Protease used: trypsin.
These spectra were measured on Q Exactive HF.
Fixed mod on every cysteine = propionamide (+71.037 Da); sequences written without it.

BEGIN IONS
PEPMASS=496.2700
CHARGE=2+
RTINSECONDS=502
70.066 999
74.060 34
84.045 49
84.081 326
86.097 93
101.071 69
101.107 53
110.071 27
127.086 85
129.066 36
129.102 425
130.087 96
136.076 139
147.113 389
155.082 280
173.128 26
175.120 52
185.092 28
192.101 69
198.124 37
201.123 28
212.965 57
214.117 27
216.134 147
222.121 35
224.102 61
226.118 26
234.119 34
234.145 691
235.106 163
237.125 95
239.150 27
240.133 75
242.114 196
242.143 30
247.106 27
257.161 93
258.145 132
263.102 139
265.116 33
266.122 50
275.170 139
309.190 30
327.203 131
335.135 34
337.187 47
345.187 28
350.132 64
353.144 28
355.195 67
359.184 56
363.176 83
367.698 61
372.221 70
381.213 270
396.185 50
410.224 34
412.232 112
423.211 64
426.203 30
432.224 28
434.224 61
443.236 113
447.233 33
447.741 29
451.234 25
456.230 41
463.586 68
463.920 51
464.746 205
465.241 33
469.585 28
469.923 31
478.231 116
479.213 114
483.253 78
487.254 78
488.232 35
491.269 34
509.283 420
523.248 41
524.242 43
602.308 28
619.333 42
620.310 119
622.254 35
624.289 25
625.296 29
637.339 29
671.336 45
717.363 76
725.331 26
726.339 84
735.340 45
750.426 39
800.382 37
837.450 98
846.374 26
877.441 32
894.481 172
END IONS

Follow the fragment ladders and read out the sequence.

The precursor at m/z 496.2700, charge 2+, has a neutral mass of 990.525 Da.

Reading from the C-terminal end, the y series starts at water plus a proton (19.018):
y1 147.113: +128.095 = K
y2 275.170: +128.057 = Q
y3 412.232: +137.062 = H
y4 509.283: +97.051 = P
y5 637.339: +128.056 = Q
y6 750.426: +113.087 = L/I
y7 837.450: +87.024 = S
y8 894.481: +57.031 = G
Spacing between the final y ion and MH+: 97.05 = P

b fragments, read from the N-terminus, starting with one proton (1.007):
b2 155.082: +154.075 = tentatively G + P, order unknown
b3 242.114: +87.032 = S
b4 355.195: +113.081 = L/I
b5 483.253: +128.058 = Q
b7 717.363: +234.110 = tentatively A + Y, or F + S, or H + P, order unknown
MH+ less water exceeds the last b ion by 256.16, corresponding to tentatively K + Q, order unknown

So the match is PGSIQPHQK, and its mass works out to 990.525 Da. The ladders do not distinguish L from I.

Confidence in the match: 99%
Ions assigned:
  70.066 immonium P
  84.045 immonium Q-NH3
  84.081 immonium K-NH3
  86.097 immonium L/I
  101.071 immonium Q
  101.107 immonium K
  110.071 immonium H
  127.086 a2
  129.102 y1-H2O
  130.087 y1-NH3
  147.113 y1
  155.082 b2
  173.128 int. SI-CO
  198.124 int. QP-CO
  201.123 int. SI
  214.117 a3
  224.102 b3-H2O
  226.118 int. QP
  242.114 b3
  257.161 y2-H2O
  258.145 y2-NH3
  266.122 int. HQ
  275.170 y2
  327.203 a4
  337.187 b4-H2O
  355.195 b4
  359.184 b7^2
  363.176 int. QPH
  410.224 y7-H2O^2
  412.232 y3
  423.211 b8^2
  447.741 y8^2
  465.241 b5-H2O
  483.253 b5
  491.269 y4-H2O
  509.283 y4
  620.310 y5-NH3
  637.339 y5
  717.363 b7
  750.426 y6
  837.450 y7
  877.441 y8-NH3
  894.481 y8